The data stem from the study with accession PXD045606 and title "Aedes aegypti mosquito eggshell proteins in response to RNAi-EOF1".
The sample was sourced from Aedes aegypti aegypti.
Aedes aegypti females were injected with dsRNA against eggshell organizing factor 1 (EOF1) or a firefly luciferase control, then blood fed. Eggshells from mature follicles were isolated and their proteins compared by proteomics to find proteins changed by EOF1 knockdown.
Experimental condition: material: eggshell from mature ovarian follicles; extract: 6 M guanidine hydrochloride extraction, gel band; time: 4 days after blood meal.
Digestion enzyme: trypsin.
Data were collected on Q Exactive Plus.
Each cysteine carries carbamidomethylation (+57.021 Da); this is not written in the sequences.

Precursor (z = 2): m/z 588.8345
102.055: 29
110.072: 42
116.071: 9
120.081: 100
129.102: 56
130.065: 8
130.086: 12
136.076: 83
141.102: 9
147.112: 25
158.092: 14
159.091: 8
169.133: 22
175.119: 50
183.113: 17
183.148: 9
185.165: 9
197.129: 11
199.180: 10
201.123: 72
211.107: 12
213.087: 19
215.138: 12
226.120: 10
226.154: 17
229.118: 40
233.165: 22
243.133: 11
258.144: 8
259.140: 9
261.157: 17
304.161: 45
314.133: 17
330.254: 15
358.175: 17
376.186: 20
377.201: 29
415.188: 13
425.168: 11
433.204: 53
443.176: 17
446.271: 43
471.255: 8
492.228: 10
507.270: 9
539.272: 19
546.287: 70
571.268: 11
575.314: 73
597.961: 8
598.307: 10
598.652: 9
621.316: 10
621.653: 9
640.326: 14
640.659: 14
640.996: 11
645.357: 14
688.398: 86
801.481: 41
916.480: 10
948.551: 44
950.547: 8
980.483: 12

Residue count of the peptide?
A total of 10 residues.

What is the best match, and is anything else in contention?
EVFLIEGITR, probability 99%

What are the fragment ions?
102.055 a1; 120.081 F immonium; 158.092 y1-17; 175.119 y1; 197.129 int. IT-18; 201.123 a2; 211.107 b2-18; 215.138 int. IT; 229.118 b2; 233.165 int. FL-28; 243.133 int. IE; 259.140 y2-17; 261.157 int. FL; 358.175 b3-18; 376.186 b3; 446.271 y4; 471.255 b4-18; 575.314 y5; 688.398 y6; 801.481 y7; 948.551 y8

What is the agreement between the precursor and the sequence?
The calculated m/z is 588.8348, so the error is -0.5 ppm.

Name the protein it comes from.
Putative pbp/gobp family (A0A0P6IWF2), residues 157 to 166 (not unique: other genes encoding it, 4).